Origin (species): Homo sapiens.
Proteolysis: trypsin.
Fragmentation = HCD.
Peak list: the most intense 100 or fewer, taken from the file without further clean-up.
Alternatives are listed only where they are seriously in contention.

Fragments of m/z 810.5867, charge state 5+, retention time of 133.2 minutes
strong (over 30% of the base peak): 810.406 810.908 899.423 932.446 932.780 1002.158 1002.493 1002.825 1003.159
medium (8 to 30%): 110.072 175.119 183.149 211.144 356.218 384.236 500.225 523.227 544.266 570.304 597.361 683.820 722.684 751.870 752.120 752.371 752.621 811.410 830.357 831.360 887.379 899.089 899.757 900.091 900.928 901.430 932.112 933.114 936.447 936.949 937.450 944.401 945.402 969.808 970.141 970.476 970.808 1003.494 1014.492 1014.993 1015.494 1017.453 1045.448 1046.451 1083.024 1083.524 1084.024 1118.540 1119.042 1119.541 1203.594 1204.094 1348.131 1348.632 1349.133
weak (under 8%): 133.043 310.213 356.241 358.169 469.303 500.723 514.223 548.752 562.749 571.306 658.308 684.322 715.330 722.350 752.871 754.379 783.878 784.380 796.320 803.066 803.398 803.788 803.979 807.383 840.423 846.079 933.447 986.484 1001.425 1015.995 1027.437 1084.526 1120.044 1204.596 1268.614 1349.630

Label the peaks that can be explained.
[(175.119, "y1 +R"), (570.304, "y4 +FFT"), (683.820, "y12^2+"), (783.878, "y14^2+ +SL"), (900.928, "y16^2+ +SF"), (936.447, "y17^2+ +A"), (1014.492, "y19^2+ +GV"), (1083.024, "y20^2+ +H"), (722.350, "y20^3+"), (1118.540, "y21^2+ +A"), (1203.594, "y23^2+ +GL"), (1348.131, "y25^2+ +C(+57.02)E"), (899.089, "y25^3+"), (932.112, "y26^3+ +V"), (969.808, "y27^3+ +L"), (1002.158, "y28^3+ +P"), (384.236, "b4"), (544.266, "b5 +C(+57.02)"), (658.308, "b6 +N"), (715.330, "b7 +G"), (358.169, "b7^2+"), (830.357, "b8 +D"), (887.379, "b9 +G"), (944.401, "b10 +G"), (1045.448, "b11 +T"), (523.227, "b11^2+"), (1027.437, "b11-18"), (514.223, "b11-18^2+"), (562.749, "b12-18^2+"), (356.241, "a4"), (1017.453, "a11"), (183.149, "internal-PL-28"), (211.144, "internal-PL"), (310.213, "internal-PLV"), (110.072, "imm(H)"), (133.043, "imm(C(cam))"), (571.306, "y4 13C"), (684.322, "y12^2+ 13C"), (722.684, "y20^3+ 13C"), (784.380, "y14^2+ 13C"), (831.360, "b8 13C"), (899.423, "y25^3+ 13C"), (899.757, "y25^3+ 13C2"), (900.091, "y25^3+ 13C3"), (901.430, "y16^2+ 13C"), (932.446, "y26^3+ 13C"), (932.780, "y26^3+ 13C2"), (933.114, "y26^3+ 13C3"), (936.949, "y17^2+ 13C"), (937.450, "y17^2+ 13C2"), (945.402, "b10 13C"), (970.141, "y27^3+ 13C"), (970.476, "y27^3+ 13C2"), (970.808, "y27^3+ 13C3"), (1002.493, "y28^3+ 13C"), (1002.825, "y28^3+ 13C2"), (1003.159, "y28^3+ 13C3"), (1014.993, "y19^2+ 13C"), (1015.494, "y19^2+ 13C2"), (1015.995, "y19^2+ 13C3"), (1046.451, "b11 13C"), (1083.524, "y20^2+ 13C"), (1084.024, "y20^2+ 13C2"), (1084.526, "y20^2+ 13C3"), (1119.042, "y21^2+ 13C"), (1119.541, "y21^2+ 13C2"), (1120.044, "y21^2+ 13C3"), (1204.094, "y23^2+ 13C"), (1204.596, "y23^2+ 13C2"), (1348.632, "y25^2+ 13C"), (1349.133, "y25^2+ 13C2"), (1349.630, "y25^2+ 13C3")]

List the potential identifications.
- RGGIC(+57.02)NGDGGTPLVC(+57.02)EGLAHGVASFSLGPC(+57.02)GRGPDFFTR [99%]